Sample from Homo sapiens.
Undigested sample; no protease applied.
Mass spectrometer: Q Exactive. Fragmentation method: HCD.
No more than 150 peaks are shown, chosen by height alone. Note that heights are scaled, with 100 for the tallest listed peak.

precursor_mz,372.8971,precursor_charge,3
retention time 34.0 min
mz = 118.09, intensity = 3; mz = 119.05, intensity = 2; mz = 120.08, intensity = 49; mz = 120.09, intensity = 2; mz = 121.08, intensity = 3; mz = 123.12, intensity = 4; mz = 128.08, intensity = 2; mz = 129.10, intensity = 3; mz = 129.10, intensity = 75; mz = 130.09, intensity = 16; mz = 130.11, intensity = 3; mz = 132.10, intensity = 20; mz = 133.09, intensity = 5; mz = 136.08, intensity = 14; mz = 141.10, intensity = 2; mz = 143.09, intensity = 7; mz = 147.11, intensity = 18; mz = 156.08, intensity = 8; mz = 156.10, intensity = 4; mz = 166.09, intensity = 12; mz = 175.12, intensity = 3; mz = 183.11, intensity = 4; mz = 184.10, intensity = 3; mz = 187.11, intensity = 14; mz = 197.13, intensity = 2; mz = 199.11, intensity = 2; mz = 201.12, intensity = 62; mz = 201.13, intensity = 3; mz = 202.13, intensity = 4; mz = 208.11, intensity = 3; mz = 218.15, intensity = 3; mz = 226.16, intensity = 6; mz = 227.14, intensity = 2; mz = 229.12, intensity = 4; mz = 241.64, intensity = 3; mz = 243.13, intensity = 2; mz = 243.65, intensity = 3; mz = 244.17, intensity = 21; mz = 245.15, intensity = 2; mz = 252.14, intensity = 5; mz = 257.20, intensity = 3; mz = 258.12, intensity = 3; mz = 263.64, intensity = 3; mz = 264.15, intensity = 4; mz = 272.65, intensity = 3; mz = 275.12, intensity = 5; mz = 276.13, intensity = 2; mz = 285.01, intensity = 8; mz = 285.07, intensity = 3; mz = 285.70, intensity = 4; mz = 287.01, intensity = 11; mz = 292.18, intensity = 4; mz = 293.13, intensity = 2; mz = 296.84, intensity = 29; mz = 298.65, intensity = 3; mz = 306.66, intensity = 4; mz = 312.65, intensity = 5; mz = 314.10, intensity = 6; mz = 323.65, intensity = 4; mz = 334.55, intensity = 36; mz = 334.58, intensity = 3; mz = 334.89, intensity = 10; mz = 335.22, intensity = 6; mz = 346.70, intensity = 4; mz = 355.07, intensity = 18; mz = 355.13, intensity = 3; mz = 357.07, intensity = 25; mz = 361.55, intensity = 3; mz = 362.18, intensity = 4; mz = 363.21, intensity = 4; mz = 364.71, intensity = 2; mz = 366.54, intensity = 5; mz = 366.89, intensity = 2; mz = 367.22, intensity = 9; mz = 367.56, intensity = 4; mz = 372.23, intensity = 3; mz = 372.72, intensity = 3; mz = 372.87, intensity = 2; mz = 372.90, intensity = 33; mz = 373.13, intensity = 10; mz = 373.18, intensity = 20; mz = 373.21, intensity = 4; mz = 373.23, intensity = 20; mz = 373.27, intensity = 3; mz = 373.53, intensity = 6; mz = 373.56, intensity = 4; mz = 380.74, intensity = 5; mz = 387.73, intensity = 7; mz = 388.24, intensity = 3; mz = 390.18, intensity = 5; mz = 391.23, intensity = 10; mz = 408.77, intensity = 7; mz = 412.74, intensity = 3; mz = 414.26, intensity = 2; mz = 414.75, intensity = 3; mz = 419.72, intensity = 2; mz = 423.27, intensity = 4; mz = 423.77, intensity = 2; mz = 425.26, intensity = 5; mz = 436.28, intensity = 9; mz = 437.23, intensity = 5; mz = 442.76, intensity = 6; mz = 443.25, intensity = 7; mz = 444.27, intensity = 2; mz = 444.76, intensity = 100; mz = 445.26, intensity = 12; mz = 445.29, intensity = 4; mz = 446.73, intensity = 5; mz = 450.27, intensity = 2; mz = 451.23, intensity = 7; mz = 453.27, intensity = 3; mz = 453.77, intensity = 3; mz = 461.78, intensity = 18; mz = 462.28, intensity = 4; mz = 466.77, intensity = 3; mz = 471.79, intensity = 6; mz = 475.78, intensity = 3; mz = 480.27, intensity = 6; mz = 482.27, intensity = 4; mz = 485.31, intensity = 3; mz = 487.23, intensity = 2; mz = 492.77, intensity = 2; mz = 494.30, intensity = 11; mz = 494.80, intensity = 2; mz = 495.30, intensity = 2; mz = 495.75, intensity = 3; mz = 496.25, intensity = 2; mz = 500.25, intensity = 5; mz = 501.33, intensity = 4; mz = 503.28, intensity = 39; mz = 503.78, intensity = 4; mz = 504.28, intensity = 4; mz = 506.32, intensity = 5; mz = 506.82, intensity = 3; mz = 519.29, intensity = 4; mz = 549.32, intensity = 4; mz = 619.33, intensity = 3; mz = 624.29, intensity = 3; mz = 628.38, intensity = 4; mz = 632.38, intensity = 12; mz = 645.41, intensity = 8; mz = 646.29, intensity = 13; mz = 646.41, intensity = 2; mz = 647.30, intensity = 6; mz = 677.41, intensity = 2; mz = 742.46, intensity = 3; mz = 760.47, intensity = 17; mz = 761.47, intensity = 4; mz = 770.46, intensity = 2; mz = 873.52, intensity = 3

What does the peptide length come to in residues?
Peptide length = 9 residues.

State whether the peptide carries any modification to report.
No, nothing to report.

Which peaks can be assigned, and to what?
147.11: y(1) +K | 244.17: y(2) +P | 391.23: y(3) +F | 519.29: y(4) +Q | 632.38: y(5) +I | 760.47: y(6) +K | 380.74: y(6)++ | 501.33: y(8)++ +LK | 334.55: y(8)+++ | 229.12: b(2) +DL | 485.31: b(4) +KK | 873.52: b(7) +IQF | 129.10: y(1)-H2O | 130.09: y(1)-NH3 | 226.16: y(2)-H2O | 227.14: y(2)-NH3 | 436.28: y(7)-NH3++ | 201.12: a(2) | 366.89: parent-H2O+++ | 367.22: parent-NH3+++ | 372.90: parent+++ | 120.08: F immonium | 121.08: F immonium isotope | 130.11: y(1)-H2O isotope | 202.13: a(2) isotope | 334.89: y(8)+++ isotope | 335.22: y(8)+++ 2nd isotope | 367.56: parent-NH3+++ isotope | 761.47: y(6) isotope

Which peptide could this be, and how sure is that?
{"DLKKIQFPK": 0.99}